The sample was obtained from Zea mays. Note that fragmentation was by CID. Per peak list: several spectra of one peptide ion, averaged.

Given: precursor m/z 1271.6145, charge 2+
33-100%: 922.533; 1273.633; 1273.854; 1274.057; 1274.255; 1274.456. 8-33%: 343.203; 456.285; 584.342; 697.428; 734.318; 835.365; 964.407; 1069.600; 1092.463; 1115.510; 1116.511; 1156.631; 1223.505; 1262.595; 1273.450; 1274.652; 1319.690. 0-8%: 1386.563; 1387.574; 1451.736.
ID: NVVC[+57.0215]NFTEGAMYSFPQIQLPAR
Posterior probability: 99%
Runners-up: none found
PTMs: carbamidomethylation on C4; Molecular formula: C113H172N30O33S2; Theoretical neutral mass: 2541.2145 Da; Intensity explained: 39%; Bonds covered: 13 of 21
Ions assigned:
y3: 343.20
y4: 456.29
y5: 584.34
y6: 697.43
b6: 734.32
b7: 835.37
y8: 922.53
b8: 964.41
y9: 1069.60
b10: 1092.46
y19++: 1115.51
y10: 1156.63
b11: 1223.51
parent-H2O++: 1262.60
y11: 1319.69
b12: 1386.56
b12 isotope: 1387.57